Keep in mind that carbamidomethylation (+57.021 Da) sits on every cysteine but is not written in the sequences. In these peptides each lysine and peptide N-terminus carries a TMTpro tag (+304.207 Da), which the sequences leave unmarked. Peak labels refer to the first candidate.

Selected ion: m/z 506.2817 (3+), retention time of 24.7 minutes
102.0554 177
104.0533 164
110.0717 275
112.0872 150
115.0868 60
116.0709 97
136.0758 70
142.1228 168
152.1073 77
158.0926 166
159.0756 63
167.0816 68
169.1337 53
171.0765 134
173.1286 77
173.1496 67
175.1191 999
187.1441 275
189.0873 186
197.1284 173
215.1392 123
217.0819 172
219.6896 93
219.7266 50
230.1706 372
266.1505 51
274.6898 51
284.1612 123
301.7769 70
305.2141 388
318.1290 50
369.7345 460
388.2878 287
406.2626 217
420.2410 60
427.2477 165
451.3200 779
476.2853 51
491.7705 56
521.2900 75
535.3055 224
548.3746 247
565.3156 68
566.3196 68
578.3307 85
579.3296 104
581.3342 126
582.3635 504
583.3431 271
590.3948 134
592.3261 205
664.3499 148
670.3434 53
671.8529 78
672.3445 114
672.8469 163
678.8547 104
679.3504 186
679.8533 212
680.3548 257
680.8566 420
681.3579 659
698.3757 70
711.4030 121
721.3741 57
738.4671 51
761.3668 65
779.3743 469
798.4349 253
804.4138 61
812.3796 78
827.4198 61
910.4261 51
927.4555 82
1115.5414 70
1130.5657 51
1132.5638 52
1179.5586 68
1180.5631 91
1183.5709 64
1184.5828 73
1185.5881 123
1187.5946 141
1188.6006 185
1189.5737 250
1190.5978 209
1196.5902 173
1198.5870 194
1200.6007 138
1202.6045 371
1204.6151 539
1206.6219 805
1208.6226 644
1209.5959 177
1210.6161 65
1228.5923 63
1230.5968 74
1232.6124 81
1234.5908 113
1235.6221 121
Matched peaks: 175.12 -> y1+ +R; 738.47 -> y3+ +MK; 369.73 -> y3++; 427.25 -> y4++ +D; 491.77 -> y5++ +E; 406.26 -> b1+ +T; 535.31 -> b2+ +E; 664.35 -> b3+ +E; 779.37 -> b4+ +D; 158.09 -> y1-NH3+; 590.39 -> y2-NH3+; 761.37 -> b4-H2O+; 102.06 -> Imm-E; 104.05 -> Imm-M; 112.09 -> Imm-R-NH3; 305.21 -> cleaved tag
Suggested sequence: TEEDMKR - confident, 99%
Mods: only the fixed ones; Chemical formula: C51[13C]14H111N13[15N]4O21S; Precursor error: +1.3 ppm; Cleavages seen: 5 of 6; Protein's organism: Arabidopsis thaliana; Measured neutral mass: 1515.823 Da; Stretches of unproven order: M5-K6

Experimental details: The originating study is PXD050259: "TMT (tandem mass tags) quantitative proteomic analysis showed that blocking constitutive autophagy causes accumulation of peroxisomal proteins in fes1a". organism=Arabidopsis thaliana. Experimental condition: material: seedlings; medium: MS solid medium. Proteolysis: trypsin. These are HCD spectra acquired on Q Exactive HF.